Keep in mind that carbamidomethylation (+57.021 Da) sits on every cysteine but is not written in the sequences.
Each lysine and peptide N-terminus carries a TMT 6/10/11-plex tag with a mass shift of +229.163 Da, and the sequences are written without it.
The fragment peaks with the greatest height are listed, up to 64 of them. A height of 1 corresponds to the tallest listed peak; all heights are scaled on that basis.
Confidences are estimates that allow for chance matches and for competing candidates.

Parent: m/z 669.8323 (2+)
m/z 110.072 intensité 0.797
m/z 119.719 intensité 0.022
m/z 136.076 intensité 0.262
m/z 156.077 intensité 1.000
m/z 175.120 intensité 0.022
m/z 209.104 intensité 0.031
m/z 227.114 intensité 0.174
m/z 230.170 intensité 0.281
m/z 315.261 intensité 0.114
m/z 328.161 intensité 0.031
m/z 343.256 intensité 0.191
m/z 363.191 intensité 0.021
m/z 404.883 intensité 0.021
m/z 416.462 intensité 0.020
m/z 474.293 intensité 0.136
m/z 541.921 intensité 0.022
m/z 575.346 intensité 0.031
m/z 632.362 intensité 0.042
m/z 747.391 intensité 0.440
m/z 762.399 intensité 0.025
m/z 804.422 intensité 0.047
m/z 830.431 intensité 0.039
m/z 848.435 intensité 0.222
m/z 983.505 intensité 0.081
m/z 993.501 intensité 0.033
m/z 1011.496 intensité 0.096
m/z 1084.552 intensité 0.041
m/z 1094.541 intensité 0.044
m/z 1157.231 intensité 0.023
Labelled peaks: immonium H = 110.072, immonium Y = 136.076, y1 = 156.077, y2-H2O = 209.104, y2 = 227.114, intact tag = 230.170, a1 = 315.261, y3 = 328.161, b1 = 343.256, b2 = 474.293, b3 = 575.346, b4 = 632.362, b5 = 747.391, b6-H2O = 830.431, b6 = 848.435, a7 = 983.505, b7-H2O = 993.501, b7 = 1011.496, b8-H2O = 1094.541
Best hit: LMTGDTYTAH 99%
Molecular formula: C55[13C]4H92N13[15N]O19S
Mass error: +0.9 ppm
Backbone bonds with an ion: 9 of 9
Specificity: one end was not made by the enzyme
Order taken from the database: none

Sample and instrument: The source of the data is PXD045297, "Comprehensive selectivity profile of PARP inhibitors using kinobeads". Organism of origin: Homo sapiens. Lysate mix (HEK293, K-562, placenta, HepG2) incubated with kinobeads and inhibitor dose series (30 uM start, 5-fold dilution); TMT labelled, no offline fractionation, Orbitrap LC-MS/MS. Conditions of this sample: material: lysate mix of HEK293, K-562, HepG2 cells and placenta; method: kinobeads pull-down, TMT labelled. The enzyme used for digestion was trypsin.